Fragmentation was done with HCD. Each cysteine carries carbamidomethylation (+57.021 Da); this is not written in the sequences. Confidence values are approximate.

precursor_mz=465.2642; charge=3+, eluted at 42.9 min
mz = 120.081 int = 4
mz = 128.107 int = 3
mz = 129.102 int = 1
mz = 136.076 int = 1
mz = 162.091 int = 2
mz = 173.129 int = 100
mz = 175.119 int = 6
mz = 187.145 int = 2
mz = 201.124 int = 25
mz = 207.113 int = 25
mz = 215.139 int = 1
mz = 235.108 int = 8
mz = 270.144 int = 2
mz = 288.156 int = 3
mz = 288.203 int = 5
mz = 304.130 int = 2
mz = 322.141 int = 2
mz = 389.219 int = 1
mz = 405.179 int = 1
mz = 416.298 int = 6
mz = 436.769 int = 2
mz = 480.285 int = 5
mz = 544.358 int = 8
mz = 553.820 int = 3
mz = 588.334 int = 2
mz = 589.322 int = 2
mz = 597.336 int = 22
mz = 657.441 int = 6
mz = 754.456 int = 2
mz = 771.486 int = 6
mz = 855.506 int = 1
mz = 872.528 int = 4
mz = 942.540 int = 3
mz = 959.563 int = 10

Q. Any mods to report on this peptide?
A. No reportable modification.

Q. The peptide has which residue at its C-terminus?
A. Residue: leucine or isoleucine (L/I).

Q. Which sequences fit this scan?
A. SLSFSTNLQKRL
Reliability: secure

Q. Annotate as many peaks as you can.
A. a2 173.129, internal SF-28 207.113, b2 201.124, y10(2+) 597.336, y8 959.563, y4 544.358, internal SF 235.108, y3 416.298, y6 771.486, y5 657.441, y2 288.203, y8(2+) 480.285, Imm-F 120.081, y7 872.528, y9(2+) 553.820, b3 288.156, y8-17 942.540, internal SFS-18 304.130, internal SFS 322.141, b3-18 270.144, y6-17 754.456, y7(2+) 436.769, y10-18(2+) 588.334, y7-17 855.506

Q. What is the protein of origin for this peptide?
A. Interferon alpha-10 (IFNA10, P01566), residues 174 to 185 (other genes whose proteins hold it: 2).